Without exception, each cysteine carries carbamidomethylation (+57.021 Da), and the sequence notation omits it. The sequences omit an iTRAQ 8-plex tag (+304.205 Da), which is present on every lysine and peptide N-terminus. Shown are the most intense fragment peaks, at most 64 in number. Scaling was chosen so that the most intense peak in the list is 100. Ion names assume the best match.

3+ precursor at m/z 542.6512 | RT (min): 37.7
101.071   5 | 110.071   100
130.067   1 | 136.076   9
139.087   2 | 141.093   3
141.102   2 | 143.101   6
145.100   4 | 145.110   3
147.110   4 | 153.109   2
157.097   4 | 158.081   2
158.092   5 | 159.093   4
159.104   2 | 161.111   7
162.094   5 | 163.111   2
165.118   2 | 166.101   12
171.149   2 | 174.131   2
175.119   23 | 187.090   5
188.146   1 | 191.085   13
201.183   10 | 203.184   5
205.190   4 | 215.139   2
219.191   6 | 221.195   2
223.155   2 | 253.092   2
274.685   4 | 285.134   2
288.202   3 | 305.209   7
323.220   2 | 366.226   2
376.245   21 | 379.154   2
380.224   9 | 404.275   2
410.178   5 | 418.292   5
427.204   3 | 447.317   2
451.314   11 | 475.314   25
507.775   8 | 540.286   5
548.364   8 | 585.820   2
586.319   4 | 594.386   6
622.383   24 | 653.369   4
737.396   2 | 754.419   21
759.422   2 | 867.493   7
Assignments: [(175.119, "y1"), (427.204, "y3"), (540.286, "y4"), (653.369, "y5"), (754.419, "y6"), (867.493, "y7"), (376.245, "b1"), (475.314, "b2"), (622.383, "b3"), (380.224, "b4++"), (158.092, "y1-NH3"), (410.178, "y3-NH3"), (737.396, "y6-NH3"), (447.317, "a2"), (594.386, "a3"), (215.139, "internal IT"), (253.092, "internal HD"), (285.134, "internal FH"), (110.071, "H immonium"), (305.209, "tag ion")]
Peptide: AVFHITLLHDR
How sure: near certain
Mods: only the fixed ones; Theoretical neutral mass: 1624.9356 Da; Precursor error: -2.4 ppm; Bonds covered: 9 of 10; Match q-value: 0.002; Protein match: Aminopeptidase (G8FZR0); Protein positions: 219-229; Taxon: Ctenopharyngodon idella; Order not shown by the fragments: H9-D10

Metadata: Protein cleavage by trypsin. Measurements were performed with Q Exactive as the instrument.